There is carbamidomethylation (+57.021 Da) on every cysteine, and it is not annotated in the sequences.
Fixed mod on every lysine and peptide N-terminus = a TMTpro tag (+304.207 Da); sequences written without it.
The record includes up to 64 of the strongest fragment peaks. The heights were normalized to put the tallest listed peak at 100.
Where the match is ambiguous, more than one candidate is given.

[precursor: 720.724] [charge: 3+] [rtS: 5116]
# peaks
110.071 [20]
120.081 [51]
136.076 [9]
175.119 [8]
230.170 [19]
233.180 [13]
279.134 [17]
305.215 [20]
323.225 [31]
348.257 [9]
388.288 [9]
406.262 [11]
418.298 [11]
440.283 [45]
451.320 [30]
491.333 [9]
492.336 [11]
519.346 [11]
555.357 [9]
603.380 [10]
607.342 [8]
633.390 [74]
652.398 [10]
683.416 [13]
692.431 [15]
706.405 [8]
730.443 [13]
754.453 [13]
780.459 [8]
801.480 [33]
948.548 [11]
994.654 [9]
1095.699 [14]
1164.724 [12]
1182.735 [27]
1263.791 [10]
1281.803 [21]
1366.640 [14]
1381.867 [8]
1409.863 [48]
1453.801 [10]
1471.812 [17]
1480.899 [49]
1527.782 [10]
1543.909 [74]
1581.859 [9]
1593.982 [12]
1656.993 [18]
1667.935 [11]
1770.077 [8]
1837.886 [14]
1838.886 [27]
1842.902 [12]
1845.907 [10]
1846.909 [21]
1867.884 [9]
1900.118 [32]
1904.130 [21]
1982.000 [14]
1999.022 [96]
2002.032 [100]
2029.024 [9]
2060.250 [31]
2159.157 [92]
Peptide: TLNPAFNETFTFK and a sodium ion in place of a proton (+21.982 Da), position not fixed by the fragments 90%
Organism: Rattus norvegicus | Observed mass: 2159.150 Da
Explained peaks:
imm(F) 120.08
tag ion 305.22
b1 406.26
y1 451.32
b2 519.35
b3 633.39
b4 730.44
b5 801.48
b6 948.55
y10 1527.78

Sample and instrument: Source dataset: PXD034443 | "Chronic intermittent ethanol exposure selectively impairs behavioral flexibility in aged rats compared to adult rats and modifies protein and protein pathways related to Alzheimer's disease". The sample analysed here came from Rattus norvegicus. Hippocampus homogenized in 8 M urea/HEPES by sonication, reduced with TCEP, alkylated with iodoacetamide, trypsin digested; TMTpro labelled, fractionated, phosphopeptides enriched for phospho runs; analysed on Q Exactive HF. Conditions of this sample: material: hippocampus; time: aged (70 weeks old at start); tmt mix: ethanol gavage and water gavage rats; fraction: 13. Enzyme: trypsin. The instrument was Q Exactive HF.